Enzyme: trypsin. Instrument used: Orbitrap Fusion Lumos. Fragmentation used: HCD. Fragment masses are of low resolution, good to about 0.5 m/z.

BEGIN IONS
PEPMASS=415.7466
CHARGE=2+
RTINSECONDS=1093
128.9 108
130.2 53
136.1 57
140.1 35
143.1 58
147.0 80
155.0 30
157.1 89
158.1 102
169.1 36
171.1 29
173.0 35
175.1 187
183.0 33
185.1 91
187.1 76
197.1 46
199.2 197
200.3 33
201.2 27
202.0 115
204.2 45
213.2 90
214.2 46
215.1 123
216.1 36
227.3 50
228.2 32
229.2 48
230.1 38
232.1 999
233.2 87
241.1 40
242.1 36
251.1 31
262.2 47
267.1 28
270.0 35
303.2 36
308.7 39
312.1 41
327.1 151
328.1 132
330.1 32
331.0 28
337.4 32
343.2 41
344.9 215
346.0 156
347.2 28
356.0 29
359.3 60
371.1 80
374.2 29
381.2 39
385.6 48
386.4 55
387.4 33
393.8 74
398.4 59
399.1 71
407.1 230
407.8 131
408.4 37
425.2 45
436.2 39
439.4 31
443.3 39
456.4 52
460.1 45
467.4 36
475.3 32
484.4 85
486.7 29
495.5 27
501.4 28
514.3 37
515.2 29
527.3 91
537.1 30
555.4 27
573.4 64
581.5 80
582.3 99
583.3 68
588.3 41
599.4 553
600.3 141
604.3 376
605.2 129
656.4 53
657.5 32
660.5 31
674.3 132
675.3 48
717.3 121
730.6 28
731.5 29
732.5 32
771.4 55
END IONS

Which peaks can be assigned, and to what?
[(128.9, "a1"), (157.1, "y1-H2O"), (158.1, "y1-NH3"), (175.1, "y1"), (215.1, "y2-NH3"), (232.1, "y2"), (241.1, "b2-NH3"), (343.2, "a3"), (371.1, "b3"), (484.4, "b4"), (582.3, "b5-NH3"), (599.4, "b5"), (600.3, "b5 13C"), (674.3, "y6"), (675.3, "y6 13C")]

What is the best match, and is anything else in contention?
RTLLDGR, probability 99%